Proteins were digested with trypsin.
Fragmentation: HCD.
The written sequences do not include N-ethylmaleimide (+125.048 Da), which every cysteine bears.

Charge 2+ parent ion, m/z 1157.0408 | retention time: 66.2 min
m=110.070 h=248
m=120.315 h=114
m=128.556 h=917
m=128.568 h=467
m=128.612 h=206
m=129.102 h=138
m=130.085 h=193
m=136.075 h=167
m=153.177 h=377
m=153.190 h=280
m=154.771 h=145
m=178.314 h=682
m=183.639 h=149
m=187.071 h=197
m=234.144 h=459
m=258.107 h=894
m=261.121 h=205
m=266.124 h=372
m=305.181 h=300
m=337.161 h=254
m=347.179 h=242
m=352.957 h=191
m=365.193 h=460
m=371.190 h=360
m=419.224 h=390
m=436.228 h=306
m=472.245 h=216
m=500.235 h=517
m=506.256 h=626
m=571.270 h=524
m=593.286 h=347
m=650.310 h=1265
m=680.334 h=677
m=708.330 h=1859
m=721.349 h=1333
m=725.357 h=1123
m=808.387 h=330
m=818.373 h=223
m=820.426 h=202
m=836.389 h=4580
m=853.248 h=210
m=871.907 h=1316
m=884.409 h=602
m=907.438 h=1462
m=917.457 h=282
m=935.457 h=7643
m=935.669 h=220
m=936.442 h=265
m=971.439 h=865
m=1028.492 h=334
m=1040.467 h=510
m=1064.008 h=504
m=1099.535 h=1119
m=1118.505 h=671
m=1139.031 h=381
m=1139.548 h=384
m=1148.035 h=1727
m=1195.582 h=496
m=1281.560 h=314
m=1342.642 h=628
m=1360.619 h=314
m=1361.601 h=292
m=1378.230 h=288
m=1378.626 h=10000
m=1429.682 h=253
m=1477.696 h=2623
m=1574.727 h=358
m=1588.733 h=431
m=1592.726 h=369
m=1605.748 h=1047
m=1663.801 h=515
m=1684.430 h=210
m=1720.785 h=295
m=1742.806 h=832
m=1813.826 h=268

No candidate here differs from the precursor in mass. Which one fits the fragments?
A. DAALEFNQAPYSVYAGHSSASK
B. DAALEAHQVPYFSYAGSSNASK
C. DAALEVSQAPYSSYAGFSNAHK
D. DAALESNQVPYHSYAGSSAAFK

Result: B, DAALEAHQVPYFSYAGSSNASK. Ion types: b and y; matched: 12 for A, 35 for B, 9 for C and 9 for D.

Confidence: confident
Labelled peaks: H immonium 110.070, y1-H2O 129.102, y1-NH3 130.085, Y immonium 136.075, b2 187.071, y2 234.144, b3 258.107, PY internal 261.121, HQ internal 266.124, y3 305.181, AHQ internal 337.161, HQV internal 365.193, b4 371.190, y4 419.224, AHQV internal 436.228, b5 500.235, y5 506.256, b6 571.270, y6 593.286, y7 650.310, a7 680.334, b7 708.330, y8 721.349, a8 808.387, b8-H2O 818.373, b8 836.389, y16++ 871.907, y9 884.409, y17++ 907.438, b9-H2O 917.457, b9 935.457, y10 971.439, y19++ 1028.492, b20++ 1040.467, y20++ 1064.008, y21++ 1099.535, y11 1118.505, parent-H2O++ 1148.035, b11 1195.582, y12 1281.560, b12 1342.642, y13-H2O 1360.619, y13-NH3 1361.601, y13 1378.626, b13 1429.682, y14 1477.696, b14-H2O 1574.727, y15-NH3 1588.733, b14 1592.726, y15 1605.748, b16 1720.785, y16 1742.806, y17 1813.826